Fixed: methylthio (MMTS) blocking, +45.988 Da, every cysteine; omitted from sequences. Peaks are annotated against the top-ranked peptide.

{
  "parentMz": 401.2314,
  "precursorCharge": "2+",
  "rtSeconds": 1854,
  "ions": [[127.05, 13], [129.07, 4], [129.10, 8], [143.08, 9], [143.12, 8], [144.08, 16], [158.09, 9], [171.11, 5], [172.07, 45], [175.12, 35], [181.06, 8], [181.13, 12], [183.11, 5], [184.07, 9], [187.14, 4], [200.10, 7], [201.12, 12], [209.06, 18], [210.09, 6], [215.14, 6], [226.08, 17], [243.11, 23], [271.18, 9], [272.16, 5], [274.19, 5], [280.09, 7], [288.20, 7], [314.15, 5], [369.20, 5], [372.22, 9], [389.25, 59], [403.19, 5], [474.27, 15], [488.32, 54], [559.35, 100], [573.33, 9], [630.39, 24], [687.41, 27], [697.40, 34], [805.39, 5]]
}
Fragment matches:
ion	m/z
y1	175.12
y2	288.20
y3	389.25
y4	488.32
y5	559.35
y6	630.39
y7	687.41
b2	172.07
b3	243.11
b4	314.15
y1-NH3	158.09
y2-NH3	271.18
y3-NH3	372.22
b3-NH3	226.08
a2	144.08
GA internal	129.07
AA internal	143.08
AV-CO internal	143.12
AV internal	171.11
VT-H2O internal	183.11
TL-CO internal	187.14
GAA internal	200.10
VT internal	201.12
TL internal	215.14
AVT internal	272.16
Candidate: NGAAVTLR (99%)
Mods: none
Mass error: -2.7 ppm
Matched intensity: 76%
Cleavages seen: 7 of 7
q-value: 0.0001
Protein: Uncharacterized protein (AXG93_2767s1050, A0A176VXI4)
Species: Marchantia polymorpha
Neutral mass: 800.448 Da
Order taken from the database: none

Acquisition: Organism: Marchantia polymorpha. The proteins were cleaved with trypsin. Instrument: Orbitrap Exploris 480 (fragmentation by HCD).